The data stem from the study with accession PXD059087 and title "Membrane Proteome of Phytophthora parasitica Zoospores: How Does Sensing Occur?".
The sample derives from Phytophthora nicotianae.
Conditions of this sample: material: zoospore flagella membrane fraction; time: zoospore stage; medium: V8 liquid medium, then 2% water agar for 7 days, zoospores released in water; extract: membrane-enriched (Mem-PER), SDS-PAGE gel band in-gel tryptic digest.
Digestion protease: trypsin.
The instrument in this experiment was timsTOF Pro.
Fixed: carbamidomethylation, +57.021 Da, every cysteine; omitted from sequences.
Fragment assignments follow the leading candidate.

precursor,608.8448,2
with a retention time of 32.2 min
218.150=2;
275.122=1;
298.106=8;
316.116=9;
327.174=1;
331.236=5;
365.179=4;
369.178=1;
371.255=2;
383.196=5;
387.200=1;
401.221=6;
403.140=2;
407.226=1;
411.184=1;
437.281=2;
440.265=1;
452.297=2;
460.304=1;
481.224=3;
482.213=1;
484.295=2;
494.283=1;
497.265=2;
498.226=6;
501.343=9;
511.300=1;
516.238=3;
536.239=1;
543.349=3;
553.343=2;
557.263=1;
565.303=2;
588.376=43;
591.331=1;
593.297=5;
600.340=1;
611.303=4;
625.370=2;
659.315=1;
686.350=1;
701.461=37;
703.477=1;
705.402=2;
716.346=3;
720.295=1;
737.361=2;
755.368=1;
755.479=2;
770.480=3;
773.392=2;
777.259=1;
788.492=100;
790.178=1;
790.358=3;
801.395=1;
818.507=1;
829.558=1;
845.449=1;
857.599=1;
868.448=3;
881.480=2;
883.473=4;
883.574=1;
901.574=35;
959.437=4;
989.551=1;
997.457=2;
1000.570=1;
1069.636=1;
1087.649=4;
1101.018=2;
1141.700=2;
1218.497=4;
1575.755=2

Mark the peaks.
ion	m/z
y2	218.150
b3-H2O	298.106
b3	316.116
y3	331.236
b5-H2O	498.226
y5	501.343
b5	516.238
y6	588.376
b6-H2O	611.303
y7	701.461
b7	716.346
b8-H2O	755.368
y8-H2O	770.480
y8	788.492
b9-H2O	868.448
y9-H2O	883.574
y9	901.574
y11-H2O	1069.636
y11	1087.649

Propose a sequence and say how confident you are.
1. EGEISLSGILAK (99%)

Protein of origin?
EF-hand domain-containing protein (L915_18596, W2FV70), residues 242 to 253; number of other genes with the same peptide: 1.

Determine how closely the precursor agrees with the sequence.
The theoretical m/z is 608.8428, which gives an error of +3.3 ppm.

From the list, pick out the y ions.
y2, y3, y5, y6, y7, y8, y9 and y11.